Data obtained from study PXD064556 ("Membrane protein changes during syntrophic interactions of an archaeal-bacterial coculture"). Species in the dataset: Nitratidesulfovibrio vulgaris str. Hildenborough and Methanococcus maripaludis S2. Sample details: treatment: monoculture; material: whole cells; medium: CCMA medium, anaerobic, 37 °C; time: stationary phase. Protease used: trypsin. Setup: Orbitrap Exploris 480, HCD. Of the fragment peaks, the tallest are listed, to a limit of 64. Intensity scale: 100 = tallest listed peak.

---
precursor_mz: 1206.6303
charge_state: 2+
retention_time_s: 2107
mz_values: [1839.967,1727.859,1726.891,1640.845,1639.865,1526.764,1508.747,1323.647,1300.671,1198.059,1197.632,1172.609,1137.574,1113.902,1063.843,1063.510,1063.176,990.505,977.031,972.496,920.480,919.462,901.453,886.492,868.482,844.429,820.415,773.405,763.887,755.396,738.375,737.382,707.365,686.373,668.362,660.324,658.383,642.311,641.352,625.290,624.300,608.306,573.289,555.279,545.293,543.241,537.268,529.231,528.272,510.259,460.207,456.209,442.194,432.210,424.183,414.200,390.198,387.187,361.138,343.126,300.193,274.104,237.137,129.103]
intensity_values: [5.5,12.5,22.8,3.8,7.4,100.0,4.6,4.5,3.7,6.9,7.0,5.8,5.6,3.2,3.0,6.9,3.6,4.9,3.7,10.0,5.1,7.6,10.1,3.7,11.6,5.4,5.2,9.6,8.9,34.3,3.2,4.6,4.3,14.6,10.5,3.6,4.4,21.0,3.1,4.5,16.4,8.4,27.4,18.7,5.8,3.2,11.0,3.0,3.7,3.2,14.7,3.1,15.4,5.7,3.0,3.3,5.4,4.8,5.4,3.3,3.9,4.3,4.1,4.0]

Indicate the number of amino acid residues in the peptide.
Number of residues: 24.

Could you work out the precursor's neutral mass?
Subtract 1.00728 from the m/z and multiply the result by 2: 2411.246 Da.

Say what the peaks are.
* 390.20 = y4
* 537.27 = y5
* 608.31 = y6
* 707.37 = y7
* 844.43 = y8
* 901.45 = y9
* 972.50 = y10
* 1172.61 = y12
* 1300.67 = y13
* 1526.76 = y15
* 763.89 = y15++
* 1639.87 = y16
* 820.42 = y16++
* 1726.89 = y17
* 1839.97 = y18
* 920.48 = y18++
* 977.03 = y19++
* 274.10 = b3
* 361.14 = b4
* 460.21 = b5
* 573.29 = b6
* 686.37 = b7
* 773.41 = b8
* 886.49 = b9
* 129.10 = y1-H2O
* 1508.75 = y15-H2O
* 343.13 = b4-H2O
* 442.19 = b5-H2O
* 555.28 = b6-H2O
* 668.36 = b7-H2O
* 755.40 = b8-H2O
* 868.48 = b9-H2O
* 432.21 = a5
* 545.29 = a6
* 658.38 = a7
* 1197.63 = precursor-H2O++
* 237.14 = int. HV
* 300.19 = int. SVL

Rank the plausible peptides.
TGDSVLISIPEQSIAGHVAFGEGK [99%]